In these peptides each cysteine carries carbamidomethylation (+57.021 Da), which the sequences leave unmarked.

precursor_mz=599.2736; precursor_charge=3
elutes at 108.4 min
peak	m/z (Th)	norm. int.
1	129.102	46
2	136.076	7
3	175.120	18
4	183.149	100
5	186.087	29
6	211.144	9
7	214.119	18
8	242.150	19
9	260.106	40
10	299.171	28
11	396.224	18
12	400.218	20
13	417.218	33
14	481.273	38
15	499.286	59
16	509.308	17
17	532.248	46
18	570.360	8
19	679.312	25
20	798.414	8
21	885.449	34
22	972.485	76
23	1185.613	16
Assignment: MQIQVNSSNDFDGNAR
Chance of being right: 90%
PTMs: none | Elemental formula: C72H114N24O28S | Theoretical neutral mass: 1794.7955 Da | Precursor mass error: +1.9 ppm | Matched intensity: 23% | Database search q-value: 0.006 | Protein: Ribosomal subunit interface protein (PP_5700, A0A140FWQ2) | Protein positions: 1-16 | Stretches of unproven order: M1-Q2, I3-D10, G13-A15
Peak annotations:
175.120	y1
260.106	b2
417.218	y4
532.248	y5
679.312	y6

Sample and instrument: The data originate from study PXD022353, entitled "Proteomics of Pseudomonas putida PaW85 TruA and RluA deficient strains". The sample was prepared from Pseudomonas putida KT2440. Recorded for this sample: strain: PaW85 (KT2440 isogenic); material: whole cells; genotype: wild type; medium: M9 glucose + casamino acids; time: mid-log phase. Peptides were generated by digestion with trypsin. Acquisition instrument: LTQ Orbitrap XL.